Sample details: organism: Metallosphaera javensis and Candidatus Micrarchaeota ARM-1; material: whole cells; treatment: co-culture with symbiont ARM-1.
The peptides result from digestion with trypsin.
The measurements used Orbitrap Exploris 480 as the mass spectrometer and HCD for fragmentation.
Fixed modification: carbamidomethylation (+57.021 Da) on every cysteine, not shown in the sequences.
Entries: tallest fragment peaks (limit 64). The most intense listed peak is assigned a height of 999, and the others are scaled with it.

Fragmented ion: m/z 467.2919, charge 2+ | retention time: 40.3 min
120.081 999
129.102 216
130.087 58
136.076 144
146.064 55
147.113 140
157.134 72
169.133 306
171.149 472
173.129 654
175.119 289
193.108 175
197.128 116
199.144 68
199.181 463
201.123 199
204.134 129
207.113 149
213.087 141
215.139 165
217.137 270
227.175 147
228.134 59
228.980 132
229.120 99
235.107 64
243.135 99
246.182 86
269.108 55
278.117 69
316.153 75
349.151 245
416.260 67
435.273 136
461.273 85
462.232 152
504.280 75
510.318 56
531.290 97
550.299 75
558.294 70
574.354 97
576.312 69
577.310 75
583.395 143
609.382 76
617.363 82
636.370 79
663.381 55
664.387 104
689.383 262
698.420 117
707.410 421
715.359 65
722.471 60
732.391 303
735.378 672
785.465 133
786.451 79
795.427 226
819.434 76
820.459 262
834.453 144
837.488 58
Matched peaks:
y_1 +K	147.113
y_2 +V	246.182
y_5 +YNI	636.370
y_6 +A	707.410
b_2 +IL	227.175
b_4 +AY	461.273
y_1-H2O	129.102
y_1-NH3	130.087
b_5-NH3	558.294
a_2	199.181
Imm-Y	136.076
Rank 1: ILAYNIVK
Estimated confidence: firm
Other candidates: none
Modifications: none | Elemental formula: C45H76N10O11 | Monoisotopic mass: 932.5695 Da | Error: -0.3 ppm | Backbone bonds with an ion: 5 of 7 | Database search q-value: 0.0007 | Measured neutral mass: 932.569 Da | Order not shown by the fragments: N5-I6